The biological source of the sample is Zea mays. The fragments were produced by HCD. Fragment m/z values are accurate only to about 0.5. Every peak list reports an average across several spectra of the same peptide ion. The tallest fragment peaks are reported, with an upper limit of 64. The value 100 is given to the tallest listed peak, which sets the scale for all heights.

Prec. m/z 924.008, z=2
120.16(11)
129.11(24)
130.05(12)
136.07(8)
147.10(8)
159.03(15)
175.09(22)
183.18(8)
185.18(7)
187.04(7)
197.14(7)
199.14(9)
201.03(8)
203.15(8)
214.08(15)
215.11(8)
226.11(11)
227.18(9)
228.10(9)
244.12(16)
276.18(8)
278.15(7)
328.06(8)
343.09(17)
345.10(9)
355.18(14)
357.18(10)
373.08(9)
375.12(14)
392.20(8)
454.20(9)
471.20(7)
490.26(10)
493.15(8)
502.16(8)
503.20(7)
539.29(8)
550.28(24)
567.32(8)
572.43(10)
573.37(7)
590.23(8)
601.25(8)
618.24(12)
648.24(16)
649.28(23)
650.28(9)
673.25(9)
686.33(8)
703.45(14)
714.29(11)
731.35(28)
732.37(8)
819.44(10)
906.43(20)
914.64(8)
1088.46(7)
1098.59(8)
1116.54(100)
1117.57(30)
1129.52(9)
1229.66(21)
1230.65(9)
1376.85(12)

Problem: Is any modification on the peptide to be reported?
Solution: No modifications to list.

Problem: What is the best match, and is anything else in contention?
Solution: KDVQFLPISGLVGTNMK
Est. probability: 99%

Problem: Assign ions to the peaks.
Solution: y11 at 1116.54; y11+i at 1117.57; b6 at 731.35; y5 at 550.28; y1-H2O at 129.11; y6 at 649.28; y12 at 1229.66; y9 at 906.43; b3 at 343.09; b2 at 244.12; y3-NH3 at 375.12; a6 at 703.45; y13 at 1376.85; b5 at 618.24; immonium F at 120.16; b2-H2O at 226.11; b6-NH3 at 714.29; y8 at 819.44; y12+i at 1230.65; y6+i at 650.28; b4-NH3 at 454.20; a5 at 590.23; y11-H2O at 1098.59; y3 at 392.20; y4 at 493.15; y1 at 147.10; b5-NH3 at 601.25; b6+i at 732.37; b4 at 471.20; y2 at 278.15

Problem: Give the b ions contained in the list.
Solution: b2, b3, b4, b5 and b6.

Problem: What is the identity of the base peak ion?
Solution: m/z 1116.54 is identified as y11, representing the last 11 residues (PISGLVGTNMK), charge 1+.